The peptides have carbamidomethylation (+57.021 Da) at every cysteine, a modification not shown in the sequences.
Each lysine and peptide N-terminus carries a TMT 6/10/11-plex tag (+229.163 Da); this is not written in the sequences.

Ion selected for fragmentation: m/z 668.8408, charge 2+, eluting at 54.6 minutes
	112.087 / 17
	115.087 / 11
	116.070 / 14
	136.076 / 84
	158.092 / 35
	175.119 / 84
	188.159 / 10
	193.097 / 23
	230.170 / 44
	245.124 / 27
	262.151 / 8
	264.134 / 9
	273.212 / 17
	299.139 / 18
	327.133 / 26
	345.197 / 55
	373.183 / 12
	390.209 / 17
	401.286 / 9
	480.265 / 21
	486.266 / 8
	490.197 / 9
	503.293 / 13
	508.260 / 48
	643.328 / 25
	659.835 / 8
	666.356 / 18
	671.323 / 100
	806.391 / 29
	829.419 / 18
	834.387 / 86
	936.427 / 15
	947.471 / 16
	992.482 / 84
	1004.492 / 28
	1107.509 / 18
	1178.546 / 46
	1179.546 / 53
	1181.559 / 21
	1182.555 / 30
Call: DYYYIGASR
Confidence: almost certain
Other candidates: none
Modifications: only the fixed ones; Share of listed intensity explained: 77%; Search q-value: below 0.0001; Source protein: Dolichyl-diphosphooligosaccharide--protein glycosyltransferase subunit 2 (OstDelta, Q7K110); Position in protein: 89-97; Taxon: Drosophila melanogaster; Precursor neutral mass: 1335.667 Da; Residues the ladder does not order: none
Peak labels:
R-NH3 immonium: 112.09
Y immonium: 136.08
y1-NH3: 158.09
y1: 175.12
cleaved tag: 230.17
y2-NH3: 245.12
y2: 262.15
internal YY-CO: 299.14
internal YY: 327.13
b1: 345.20
y4-NH3: 373.18
y4: 390.21
a2: 480.27
y5-NH3: 486.27
internal YYY: 490.20
y5: 503.29
b2: 508.26
a3: 643.33
parent-H2O++: 659.84
y6: 666.36
b3: 671.32
a4: 806.39
y7: 829.42
b4: 834.39
b5: 947.47
y8: 992.48
b6: 1004.49

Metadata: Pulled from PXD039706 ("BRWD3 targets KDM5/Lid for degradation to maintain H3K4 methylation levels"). The sample is from Drosophila melanogaster. Sample details: material: embryos; time: 18-24 h after egg laying; extract: anti-HA immunoprecipitation; mixed conditions: BRWD3-HA IP and Oregon-R control IP, 3 replicates each. Digestion was done with trypsin. Fragment spectra were generated by HCD and measured on Orbitrap Fusion.